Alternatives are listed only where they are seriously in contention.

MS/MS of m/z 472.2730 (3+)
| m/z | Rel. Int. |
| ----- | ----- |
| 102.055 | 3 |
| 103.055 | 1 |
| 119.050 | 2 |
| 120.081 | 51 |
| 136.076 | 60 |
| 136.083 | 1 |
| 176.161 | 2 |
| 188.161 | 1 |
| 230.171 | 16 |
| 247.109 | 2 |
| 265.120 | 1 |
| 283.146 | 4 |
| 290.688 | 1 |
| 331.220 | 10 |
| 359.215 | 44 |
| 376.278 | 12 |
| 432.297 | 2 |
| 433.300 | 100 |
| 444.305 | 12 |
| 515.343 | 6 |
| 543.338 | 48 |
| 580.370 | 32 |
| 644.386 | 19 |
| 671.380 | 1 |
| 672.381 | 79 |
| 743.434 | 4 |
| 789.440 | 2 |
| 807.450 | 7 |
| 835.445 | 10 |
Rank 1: [TMT6plex]-ELAEYFGK[TMT6plex]
How sure: 0.99
Modified residues: a TMT 6/10/11-plex tag on the N-terminus and a TMT 6/10/11-plex tag on K8
Chemical formula: C61[13C]8H105N11[15N]2O18
Calculated monoisotopic mass: 1413.7910 Da
Mass error: +4.4 ppm
Share of listed intensity explained: 96%
Bond coverage: 6 of 7
From protein: Small ribosomal subunit protein uS9 (rpsI, B8FW05)
Interpreted peaks: 102.055: imm. E; 120.081: imm. F; 136.076: imm. Y; 230.171: intact tag; 290.688: y3^2+; 331.220: a1; 359.215: b1; 376.278: y1; 433.300: y2; 444.305: a2; 515.343: a3; 543.338: b3; 580.370: y3; 644.386: a4; 672.381: b4; 743.434: y4; 807.450: a5; 835.445: b5

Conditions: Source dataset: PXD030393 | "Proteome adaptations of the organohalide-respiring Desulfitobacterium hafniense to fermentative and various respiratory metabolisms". The sample is from Desulfitobacterium hafniense DCB-2. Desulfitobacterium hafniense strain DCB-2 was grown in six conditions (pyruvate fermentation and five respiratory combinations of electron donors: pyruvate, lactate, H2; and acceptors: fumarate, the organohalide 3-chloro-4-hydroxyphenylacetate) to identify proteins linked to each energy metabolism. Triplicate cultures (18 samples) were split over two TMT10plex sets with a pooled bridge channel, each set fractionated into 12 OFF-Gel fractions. Sample details: strain: DCB-2; material: cells; extract: OFF-Gel peptide fraction; fraction: 02. Proteolysis was carried out with trypsin. The measurements used Orbitrap Fusion Lumos as the mass spectrometer and HCD for fragmentation.